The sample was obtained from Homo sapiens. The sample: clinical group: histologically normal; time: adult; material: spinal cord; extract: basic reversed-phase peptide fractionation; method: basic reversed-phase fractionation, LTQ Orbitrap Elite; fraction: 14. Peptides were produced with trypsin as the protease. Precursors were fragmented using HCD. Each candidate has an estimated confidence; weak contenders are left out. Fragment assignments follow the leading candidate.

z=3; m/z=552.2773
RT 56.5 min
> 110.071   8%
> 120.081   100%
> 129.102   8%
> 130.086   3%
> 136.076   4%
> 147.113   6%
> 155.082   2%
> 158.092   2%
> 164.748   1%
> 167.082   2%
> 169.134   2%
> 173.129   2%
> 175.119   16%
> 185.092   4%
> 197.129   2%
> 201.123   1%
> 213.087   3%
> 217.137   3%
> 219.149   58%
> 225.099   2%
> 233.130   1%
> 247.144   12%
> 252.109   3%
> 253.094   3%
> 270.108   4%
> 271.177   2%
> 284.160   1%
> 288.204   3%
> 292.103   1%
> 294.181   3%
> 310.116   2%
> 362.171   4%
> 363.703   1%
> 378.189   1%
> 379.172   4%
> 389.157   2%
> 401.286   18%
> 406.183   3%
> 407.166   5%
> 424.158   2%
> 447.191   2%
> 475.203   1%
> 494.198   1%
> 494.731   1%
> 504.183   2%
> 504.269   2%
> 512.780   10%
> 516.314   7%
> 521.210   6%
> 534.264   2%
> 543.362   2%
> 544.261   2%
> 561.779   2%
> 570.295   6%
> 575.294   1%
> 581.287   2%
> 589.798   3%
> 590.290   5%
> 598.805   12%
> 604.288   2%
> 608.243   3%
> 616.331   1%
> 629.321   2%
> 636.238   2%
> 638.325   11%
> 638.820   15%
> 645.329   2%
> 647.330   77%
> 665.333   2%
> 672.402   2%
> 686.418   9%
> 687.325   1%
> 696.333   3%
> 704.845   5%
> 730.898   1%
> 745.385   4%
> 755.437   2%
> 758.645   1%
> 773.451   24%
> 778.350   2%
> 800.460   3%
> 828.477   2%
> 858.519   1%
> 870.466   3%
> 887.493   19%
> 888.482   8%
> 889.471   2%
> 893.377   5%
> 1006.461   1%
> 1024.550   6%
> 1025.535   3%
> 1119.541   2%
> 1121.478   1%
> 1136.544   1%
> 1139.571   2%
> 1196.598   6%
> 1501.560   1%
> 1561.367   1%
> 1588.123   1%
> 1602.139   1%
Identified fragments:
175.119: y1 +R
288.204: y2 +L
401.286: y3 +L
516.314: y4 +D
686.418: y6 +GI
773.451: y7 +S
887.493: y8 +N
1024.550: y9 +H
512.780: y9++
1139.571: y10 +N(deam)
570.295: y10++
1196.598: y11 +G
598.805: y11++
647.330: y12++ +P
704.845: y13++ +D
247.144: b2 +FV
362.171: b3 +D
158.092: y1-NH3
271.177: y2-NH3
755.437: y7-H2O
870.466: y8-NH3
504.269: y9-NH3++
561.779: y10-NH3++
589.798: y11-H2O++
590.290: y11-NH3++
638.325: y12-H2O++
638.820: y12-NH3++
696.333: y13-NH3++
219.149: a2
155.082: internal PG
185.092: internal DP-CO
213.087: internal DP
225.099: internal N(deam)H-CO
252.109: internal HN
253.094: internal N(deam)H
270.108: internal DPG
310.116: internal GN(deam)H
407.166: internal PGN(deam)H
424.158: internal GN(deam)HN
521.210: internal PGN(deam)HN
608.243: internal PGN(deam)HNS
110.071: H immonium
120.081: F immonium
ID: FVDPGN(deam)HNSGIDLLR
Confidence: 98%
Close rivals: none close
Elemental formula: C72H111N21O24
Calculated monoisotopic mass: 1653.8111 Da
Share of listed intensity explained: 80%
Backbone bonds with an ion: 12 of 14
Protein's organism: Homo sapiens